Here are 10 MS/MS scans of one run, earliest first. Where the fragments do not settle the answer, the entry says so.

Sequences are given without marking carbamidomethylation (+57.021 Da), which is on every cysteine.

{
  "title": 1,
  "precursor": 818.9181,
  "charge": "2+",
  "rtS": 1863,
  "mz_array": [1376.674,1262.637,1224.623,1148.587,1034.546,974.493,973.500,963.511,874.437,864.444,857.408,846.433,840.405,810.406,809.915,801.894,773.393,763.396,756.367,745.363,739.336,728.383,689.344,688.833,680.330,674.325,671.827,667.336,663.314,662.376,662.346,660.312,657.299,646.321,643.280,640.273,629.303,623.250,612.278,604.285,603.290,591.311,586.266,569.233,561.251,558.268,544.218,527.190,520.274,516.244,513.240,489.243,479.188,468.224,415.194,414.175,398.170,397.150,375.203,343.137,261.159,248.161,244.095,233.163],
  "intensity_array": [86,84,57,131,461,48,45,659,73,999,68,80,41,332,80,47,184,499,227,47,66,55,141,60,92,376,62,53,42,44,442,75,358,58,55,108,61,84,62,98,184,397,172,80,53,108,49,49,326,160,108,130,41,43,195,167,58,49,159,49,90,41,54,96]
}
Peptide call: FINNNAVTTAAGNTTK
Estimated confidence: high
Mods: none; Precursor error: -0.0 ppm; Bond coverage: 11 of 15
What each peak is: 233.163 is a2 | 248.161 is y2 | 261.159 is b2 | 343.137 is int NNN | 375.203 is b3 | 414.175 is int NNNA | 489.243 is b4 | 520.274 is y5 | 586.266 is b5-NH3 | 591.311 is y6 | 603.290 is b5 | 657.299 is b6-NH3 | 662.346 is y7 | 674.325 is b6 | 680.330 is y14-NH3²⁺ | 688.833 is y14²⁺ | 756.367 is b7-NH3 | 763.396 is y8 | 773.393 is b7 | 809.915 is precursor-H2O²⁺ | 810.406 is precursor-NH3²⁺ | 846.433 is y9-H2O | 857.408 is b8-NH3 | 864.444 is y9 | 874.437 is b8 | 963.511 is y10 | 1034.546 is y11 | 1148.587 is y12 | 1262.637 is y13 | 1376.674 is y14

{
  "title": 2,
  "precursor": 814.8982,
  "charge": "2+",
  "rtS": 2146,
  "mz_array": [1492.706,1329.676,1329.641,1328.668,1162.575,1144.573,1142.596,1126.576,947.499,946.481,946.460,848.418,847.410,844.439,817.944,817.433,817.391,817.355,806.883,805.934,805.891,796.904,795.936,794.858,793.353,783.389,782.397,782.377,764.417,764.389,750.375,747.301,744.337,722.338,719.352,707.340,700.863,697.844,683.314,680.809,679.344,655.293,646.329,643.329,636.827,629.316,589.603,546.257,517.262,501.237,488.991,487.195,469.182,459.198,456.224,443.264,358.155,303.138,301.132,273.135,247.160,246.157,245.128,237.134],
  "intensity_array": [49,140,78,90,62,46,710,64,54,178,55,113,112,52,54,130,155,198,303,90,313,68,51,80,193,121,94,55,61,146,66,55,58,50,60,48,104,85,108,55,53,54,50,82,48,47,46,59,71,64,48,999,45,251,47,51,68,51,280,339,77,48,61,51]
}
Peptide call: HYGEPVVQACLEAR
Estimated confidence: high
Mods: only the fixed ones; Precursor error: +2.6 ppm; Bond coverage: 7 of 13
What each peak is: 246.157 is y2 | 273.135 is a2 | 301.132 is b2 | 358.155 is b3 | 459.198 is a4 | 469.182 is b4-H2O | 487.195 is b4 | 683.314 is b6 | 719.352 is y6 | 782.377 is b7 | 805.891 is precursor-H2O²⁺ | 847.410 is y7 | 848.418 is y7 M+1 | 946.481 is y8 | 1142.596 is y10 | 1328.668 is y12 | 1329.676 is y12 M+1

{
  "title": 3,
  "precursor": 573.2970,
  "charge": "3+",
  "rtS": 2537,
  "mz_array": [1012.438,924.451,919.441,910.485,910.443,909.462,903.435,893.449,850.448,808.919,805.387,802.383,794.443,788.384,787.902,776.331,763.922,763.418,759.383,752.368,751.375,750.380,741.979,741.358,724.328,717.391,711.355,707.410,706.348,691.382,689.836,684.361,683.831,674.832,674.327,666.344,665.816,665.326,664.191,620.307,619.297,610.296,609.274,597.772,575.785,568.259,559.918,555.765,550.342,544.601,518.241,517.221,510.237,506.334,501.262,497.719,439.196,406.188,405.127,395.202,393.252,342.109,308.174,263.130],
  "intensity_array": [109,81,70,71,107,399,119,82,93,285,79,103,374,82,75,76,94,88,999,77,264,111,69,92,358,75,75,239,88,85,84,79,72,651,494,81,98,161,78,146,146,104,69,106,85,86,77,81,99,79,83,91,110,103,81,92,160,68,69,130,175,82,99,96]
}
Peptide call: TVAVHSDVDSNSLFVK
Estimated confidence: high
Mods: none; Precursor error: +0.5 ppm; Bond coverage: 8 of 15
What each peak is: 308.174 is int AVH | 393.252 is y3 | 395.202 is int AVHS | 439.196 is int VHSD | 506.334 is y4 | 597.772 is b12-H2O²⁺ | 665.326 is y12-H2O²⁺ | 665.816 is y12-NH3²⁺ | 674.327 is y12²⁺ | 674.832 is y12²⁺ M+1 | 707.410 is y6 | 750.380 is y14-H2O²⁺ | 759.383 is y14²⁺ | 794.443 is y7 | 808.919 is y15²⁺ | 909.462 is y8 | 924.451 is b9

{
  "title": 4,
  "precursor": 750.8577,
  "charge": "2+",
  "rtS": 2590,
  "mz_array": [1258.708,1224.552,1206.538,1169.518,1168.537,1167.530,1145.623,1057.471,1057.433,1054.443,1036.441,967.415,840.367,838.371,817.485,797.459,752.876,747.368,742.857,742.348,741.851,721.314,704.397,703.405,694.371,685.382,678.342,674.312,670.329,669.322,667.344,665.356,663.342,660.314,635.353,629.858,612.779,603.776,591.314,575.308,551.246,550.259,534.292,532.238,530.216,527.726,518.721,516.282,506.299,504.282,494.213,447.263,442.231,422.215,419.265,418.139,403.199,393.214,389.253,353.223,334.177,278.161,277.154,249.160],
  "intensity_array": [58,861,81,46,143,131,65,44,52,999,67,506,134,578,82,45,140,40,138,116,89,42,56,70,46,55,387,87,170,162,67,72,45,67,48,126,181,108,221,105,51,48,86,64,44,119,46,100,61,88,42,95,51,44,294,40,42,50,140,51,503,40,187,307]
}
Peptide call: YIGLSECSSDTIR
Estimated confidence: low
Other candidates: YIGLSECSSDTLR, very low; YLGLSECSSDTLR, very low
What each peak is (first sequence): 249.160 is a2 | 277.154 is b2 | 334.177 is b3 | 389.253 is y3 | 419.265 is a4 | 447.263 is b4 | 504.282 is y4 | 506.299 is a5 | 516.282 is b5-H2O | 518.721 is y9-H2O²⁺ | 527.726 is y9²⁺ | 534.292 is b5 | 591.314 is y5 | 603.776 is y11-H2O²⁺ | 612.779 is y11²⁺ | 660.314 is y12-H2O²⁺ | 663.342 is b6 | 669.322 is y12²⁺ | 678.342 is y6 | 741.851 is precursor-H2O²⁺ | 742.348 is precursor-NH3²⁺ | 838.371 is y7 | 967.415 is y8 | 1036.441 is y9-H2O | 1054.443 is y9 | 1167.530 is y10 | 1168.537 is y10 M+1 | 1206.538 is y11-H2O | 1224.552 is y11

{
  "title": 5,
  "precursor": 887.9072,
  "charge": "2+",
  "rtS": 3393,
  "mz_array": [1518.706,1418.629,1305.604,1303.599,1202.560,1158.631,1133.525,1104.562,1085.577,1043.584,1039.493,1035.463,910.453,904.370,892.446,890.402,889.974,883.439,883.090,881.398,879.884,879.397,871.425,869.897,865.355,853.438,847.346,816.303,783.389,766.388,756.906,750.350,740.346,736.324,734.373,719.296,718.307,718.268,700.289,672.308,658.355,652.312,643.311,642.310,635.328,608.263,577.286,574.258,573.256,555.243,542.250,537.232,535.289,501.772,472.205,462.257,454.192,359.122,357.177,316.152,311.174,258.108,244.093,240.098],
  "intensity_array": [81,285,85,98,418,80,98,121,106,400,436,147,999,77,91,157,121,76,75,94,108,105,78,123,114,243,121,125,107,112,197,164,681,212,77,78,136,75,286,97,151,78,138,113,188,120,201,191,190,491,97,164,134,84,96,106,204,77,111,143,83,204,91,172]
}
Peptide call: EQVDTYEGIYDEVSK
Estimated confidence: high
Mods: none; Precursor error: +3.0 ppm; Bond coverage: 10 of 14
What each peak is: 240.098 is b2-H2O | 258.108 is b2 | 316.152 is int VDT | 357.177 is b3 | 454.192 is b4-H2O | 462.257 is y4 | 472.205 is b4 | 555.243 is b5-H2O | 573.256 is b5 | 577.286 is y5 | 643.311 is y11-H2O²⁺ | 652.312 is y11²⁺ | 718.307 is b6-H2O | 719.296 is b6-NH3 | 736.324 is b6 | 740.346 is y6 | 750.350 is y13-H2O²⁺ | 847.346 is b7-H2O | 853.438 is y7 | 865.355 is b7 | 879.397 is precursor-NH3²⁺ | 892.446 is y8-H2O | 904.370 is b8-H2O | 910.453 is y8 | 1035.463 is b9 | 1039.493 is y9 | 1202.560 is y10 | 1303.599 is y11 | 1418.629 is y12

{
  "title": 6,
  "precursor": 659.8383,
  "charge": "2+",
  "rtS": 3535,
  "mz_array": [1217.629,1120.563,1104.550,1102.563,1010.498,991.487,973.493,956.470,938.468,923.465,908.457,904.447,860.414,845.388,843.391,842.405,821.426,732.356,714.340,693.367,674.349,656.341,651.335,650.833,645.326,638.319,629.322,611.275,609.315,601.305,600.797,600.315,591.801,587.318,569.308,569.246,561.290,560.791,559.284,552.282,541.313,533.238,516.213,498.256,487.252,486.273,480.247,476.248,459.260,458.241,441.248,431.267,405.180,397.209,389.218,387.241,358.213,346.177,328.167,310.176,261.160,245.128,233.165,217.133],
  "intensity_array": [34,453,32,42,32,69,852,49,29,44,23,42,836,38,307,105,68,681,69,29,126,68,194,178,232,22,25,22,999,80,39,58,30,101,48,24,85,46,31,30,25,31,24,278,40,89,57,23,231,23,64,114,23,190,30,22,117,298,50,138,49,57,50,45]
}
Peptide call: TPFLQSFTSYK
Estimated confidence: high
Mods: none; Precursor error: +1.2 ppm; Bond coverage: 9 of 10
What each peak is: 217.133 is int PF-CO | 233.165 is int FL-CO | 245.128 is int PF | 261.160 is int FL | 310.176 is y2 | 328.167 is b3-H2O | 346.177 is b3 | 358.213 is int PFL | 389.218 is int FLQ | 397.209 is y3 | 431.267 is a4 | 441.248 is b4-H2O | 459.260 is b4 | 476.248 is int FLQS | 480.247 is y4-H2O | 486.273 is int PFLQ | 487.252 is y8²⁺ | 498.256 is y4 | 552.282 is y9-NH3²⁺ | 560.791 is y9²⁺ | 569.308 is b5-H2O | 587.318 is b5 | 600.315 is y10-H2O²⁺ | 600.797 is y10-NH3²⁺ | 609.315 is y10²⁺ | 645.326 is y5 | 650.833 is precursor-H2O²⁺ | 651.335 is precursor-H2O²⁺ M+1 | 656.341 is b6-H2O | 674.349 is b6 | 714.340 is y6-H2O | 732.356 is y6 | 821.426 is b7 | 842.405 is y7-H2O | 843.391 is y7-NH3 | 860.414 is y7 | 904.447 is b8-H2O | 956.470 is y8-NH3 | 973.493 is y8 | 991.487 is b9-H2O | 1102.563 is y9-H2O | 1120.563 is y9 | 1217.629 is y10

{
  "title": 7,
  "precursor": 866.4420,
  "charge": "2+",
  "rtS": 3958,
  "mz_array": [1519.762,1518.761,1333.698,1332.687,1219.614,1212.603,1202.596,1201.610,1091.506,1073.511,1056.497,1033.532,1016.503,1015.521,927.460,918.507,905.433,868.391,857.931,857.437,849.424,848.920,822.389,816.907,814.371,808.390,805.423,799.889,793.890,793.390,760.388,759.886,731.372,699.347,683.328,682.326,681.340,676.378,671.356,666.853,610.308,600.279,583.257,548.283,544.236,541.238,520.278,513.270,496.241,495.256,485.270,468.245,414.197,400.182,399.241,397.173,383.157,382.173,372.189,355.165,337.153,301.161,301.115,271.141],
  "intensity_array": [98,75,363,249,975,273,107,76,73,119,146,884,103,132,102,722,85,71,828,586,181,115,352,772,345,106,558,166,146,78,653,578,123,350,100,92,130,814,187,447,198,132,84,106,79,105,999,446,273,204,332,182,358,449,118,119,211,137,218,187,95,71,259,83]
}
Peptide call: VNGELWDLERPFEK
Estimated confidence: high
Mods: none; Precursor error: +3.8 ppm; Bond coverage: 11 of 13
What each peak is: 271.141 is b3 | 301.115 is int NGE | 372.189 is a4 | 382.173 is b4-H2O | 383.157 is b4-NH3 | 400.182 is b4 | 414.197 is int NGEL | 485.270 is a5 | 495.256 is b5-H2O | 496.241 is b5-NH3 | 513.270 is b5 | 520.278 is y4 | 610.308 is y9²⁺ | 666.853 is y10²⁺ | 671.356 is a6 | 676.378 is y5 | 681.340 is b6-H2O | 682.326 is b6-NH3 | 699.347 is b6 | 731.372 is y11²⁺ | 759.886 is y12²⁺ | 760.388 is y12²⁺ M+1 | 793.390 is b13²⁺ | 793.890 is b13²⁺ M+1 | 805.423 is y6 | 808.390 is y13-NH3²⁺ | 814.371 is b7 | 816.907 is y13²⁺ | 857.437 is precursor-H2O²⁺ | 857.931 is precursor-NH3²⁺ | 918.507 is y7 | 927.460 is b8 | 1015.521 is y8-H2O | 1016.503 is y8-NH3 | 1033.532 is y8 | 1056.497 is b9 | 1201.610 is y9-H2O | 1202.596 is y9-NH3 | 1212.603 is b10 | 1219.614 is y9 | 1332.687 is y10 | 1333.698 is y10 M+1 | 1518.761 is y12 | 1519.762 is y12 M+1

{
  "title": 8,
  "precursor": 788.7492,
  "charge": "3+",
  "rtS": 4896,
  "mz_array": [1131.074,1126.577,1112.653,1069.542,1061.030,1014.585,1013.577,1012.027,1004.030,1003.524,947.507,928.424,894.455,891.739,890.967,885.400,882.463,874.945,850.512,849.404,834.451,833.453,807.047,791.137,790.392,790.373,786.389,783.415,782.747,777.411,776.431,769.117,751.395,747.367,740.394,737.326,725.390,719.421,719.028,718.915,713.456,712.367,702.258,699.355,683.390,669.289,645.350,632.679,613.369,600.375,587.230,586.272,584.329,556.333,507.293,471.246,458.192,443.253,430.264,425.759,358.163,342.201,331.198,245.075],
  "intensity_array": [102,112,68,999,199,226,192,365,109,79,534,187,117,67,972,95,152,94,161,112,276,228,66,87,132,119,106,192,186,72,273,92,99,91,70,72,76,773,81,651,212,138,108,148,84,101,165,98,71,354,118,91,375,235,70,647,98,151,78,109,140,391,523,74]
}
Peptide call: LLDEIDNDPNIVYHIGLVPSK
Estimated confidence: fairly high
Other candidates: LLDELDNDPNLVYHIGLVPSK, very low
Mods: none; Precursor error: -4.9 ppm; Bond coverage: 15 of 20
What each peak is (first sequence): 245.075 is int DE | 331.198 is y3 | 342.201 is b3 | 358.163 is int LDE | 425.759 is y8²⁺ | 430.264 is y4 | 443.253 is a4 | 458.192 is int IDND | 471.246 is b4 | 507.293 is y9²⁺ | 556.333 is a5 | 584.329 is b5 | 600.375 is y6 | 613.369 is y11²⁺ | 699.355 is b6 | 713.456 is y7 | 718.915 is y13²⁺ | 719.421 is y13²⁺ M+1 | 776.431 is y14²⁺ | 782.747 is precursor-H2O³⁺ | 833.453 is y15²⁺ | 850.512 is y8 | 890.967 is y16²⁺ | 928.424 is b8 | 947.507 is y17²⁺ | 1003.524 is y18-NH3²⁺ | 1004.030 is y18-NH3²⁺ M+1 | 1012.027 is y18²⁺ | 1013.577 is y9 | 1014.585 is y9 M+1 | 1061.030 is y19-NH3²⁺ | 1069.542 is y19²⁺ | 1112.653 is y10

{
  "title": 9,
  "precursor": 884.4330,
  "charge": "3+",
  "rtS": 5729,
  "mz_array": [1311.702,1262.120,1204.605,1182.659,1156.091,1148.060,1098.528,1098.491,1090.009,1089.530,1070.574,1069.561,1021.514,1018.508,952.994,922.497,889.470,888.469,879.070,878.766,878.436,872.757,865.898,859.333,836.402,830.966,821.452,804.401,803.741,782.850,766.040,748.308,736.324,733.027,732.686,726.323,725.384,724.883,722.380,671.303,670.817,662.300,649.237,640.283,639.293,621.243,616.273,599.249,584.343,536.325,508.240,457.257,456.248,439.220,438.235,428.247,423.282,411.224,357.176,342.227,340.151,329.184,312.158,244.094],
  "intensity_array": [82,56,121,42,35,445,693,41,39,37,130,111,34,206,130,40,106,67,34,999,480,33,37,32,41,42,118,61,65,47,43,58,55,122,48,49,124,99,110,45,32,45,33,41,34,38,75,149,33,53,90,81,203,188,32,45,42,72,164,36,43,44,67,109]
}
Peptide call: QDIICMEDLVHEVFTVGENFKK
Estimated confidence: fairly high
Mods: only the fixed ones; Precursor error: +0.0 ppm; Bond coverage: 8 of 21
What each peak is: 244.094 is b2 | 329.184 is a3 | 340.151 is b3-NH3 | 357.176 is b3 | 411.224 is y7²⁺ | 536.325 is y4 | 722.380 is y6 | 782.850 is b13-H2O²⁺ | 821.452 is y7 | 878.436 is precursor-H2O³⁺ | 878.766 is precursor-NH3³⁺ | 922.497 is y8 | 1069.561 is y9 | 1070.574 is y9 M+1 | 1148.060 is y19²⁺ | 1204.605 is y20²⁺ | 1262.120 is y21²⁺

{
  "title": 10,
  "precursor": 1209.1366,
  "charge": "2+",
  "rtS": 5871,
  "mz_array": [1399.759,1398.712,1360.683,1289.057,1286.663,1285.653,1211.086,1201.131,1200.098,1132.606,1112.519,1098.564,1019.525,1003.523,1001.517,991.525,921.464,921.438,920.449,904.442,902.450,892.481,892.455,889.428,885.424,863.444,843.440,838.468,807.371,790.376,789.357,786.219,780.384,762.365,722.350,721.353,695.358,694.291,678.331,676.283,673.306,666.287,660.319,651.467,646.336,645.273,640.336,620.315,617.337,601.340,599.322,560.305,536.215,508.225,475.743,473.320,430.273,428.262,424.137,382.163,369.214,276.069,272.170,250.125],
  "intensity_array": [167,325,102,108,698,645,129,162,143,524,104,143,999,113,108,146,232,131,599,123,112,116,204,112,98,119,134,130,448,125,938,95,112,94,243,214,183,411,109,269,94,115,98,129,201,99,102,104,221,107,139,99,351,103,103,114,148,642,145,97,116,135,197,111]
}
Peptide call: CDFIGTLIVLPDVSQLSMPGVR
Estimated confidence: fairly high
Mods: only the fixed ones; Precursor error: +3.8 ppm; Bond coverage: 9 of 21
What each peak is: 276.069 is b2 | 428.262 is y4 | 508.225 is a4 | 536.215 is b4 | 646.336 is y6 | 676.283 is b6-H2O | 694.291 is b6 | 789.357 is b7-H2O | 807.371 is b7 | 892.455 is a8 | 902.450 is b8-H2O | 920.449 is b8 | 991.525 is a9 | 1001.517 is b9-H2O | 1019.525 is b9 | 1132.606 is b10 | 1285.653 is y12 | 1286.663 is y12 M+1

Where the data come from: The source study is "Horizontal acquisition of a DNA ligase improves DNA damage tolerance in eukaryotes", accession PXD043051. The biological material was derived from Adineta vaga. The sample: material: whole animal soluble protein extract. Protein digestion was performed with trypsin. The spectra were recorded on timsTOF Pro.